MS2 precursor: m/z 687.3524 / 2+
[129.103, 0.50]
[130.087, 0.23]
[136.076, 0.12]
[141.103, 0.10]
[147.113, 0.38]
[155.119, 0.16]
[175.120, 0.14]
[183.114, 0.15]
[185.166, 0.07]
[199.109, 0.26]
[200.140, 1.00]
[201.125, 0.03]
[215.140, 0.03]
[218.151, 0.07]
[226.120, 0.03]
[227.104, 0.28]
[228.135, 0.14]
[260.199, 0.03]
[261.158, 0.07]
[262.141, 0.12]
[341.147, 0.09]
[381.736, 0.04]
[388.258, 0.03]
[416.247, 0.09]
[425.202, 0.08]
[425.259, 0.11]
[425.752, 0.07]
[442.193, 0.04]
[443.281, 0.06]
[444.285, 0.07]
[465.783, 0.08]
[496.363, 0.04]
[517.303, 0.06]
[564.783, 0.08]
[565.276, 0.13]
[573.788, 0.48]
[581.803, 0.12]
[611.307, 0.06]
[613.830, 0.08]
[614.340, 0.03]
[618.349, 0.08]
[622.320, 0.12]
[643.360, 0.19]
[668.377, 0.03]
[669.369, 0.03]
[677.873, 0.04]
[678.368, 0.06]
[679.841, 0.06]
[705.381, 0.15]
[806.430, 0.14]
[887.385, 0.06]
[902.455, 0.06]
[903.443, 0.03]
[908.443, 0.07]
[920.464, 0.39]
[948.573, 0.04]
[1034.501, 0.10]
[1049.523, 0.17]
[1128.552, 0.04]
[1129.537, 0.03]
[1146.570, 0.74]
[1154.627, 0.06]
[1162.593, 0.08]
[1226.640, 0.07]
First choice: NIPENTSTEQLK [confident]
Modifications: none
Monoisotopic mass: 1372.6834 Da
Mass error: +5.0 ppm
Bond coverage: 10 of 11
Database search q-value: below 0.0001
Observed mass: 1372.690 Da
What each peak is:
y1-H2O	129.10
y1-NH3	130.09
y1	147.11
internal-PE-CO	199.11
a2	200.14
internal-PE	227.10
b2	228.14
y2	260.20
internal-PEN	341.15
y3	388.26
internal-PENT	442.19
y4	517.30
y10-H2O++	564.78
y10-NH3++	565.28
y10++	573.79
y5	618.35
y6	705.38
y7	806.43
y8-H2O	902.46
y8-NH3	903.44
y8	920.46
y9	1049.52
y10-H2O	1128.55
y10-NH3	1129.54
y10	1146.57

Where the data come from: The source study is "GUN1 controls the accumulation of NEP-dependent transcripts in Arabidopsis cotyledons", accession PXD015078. Source organism: Arabidopsis thaliana. Digestion protease: trypsin. MS/MS acquired on Q Exactive.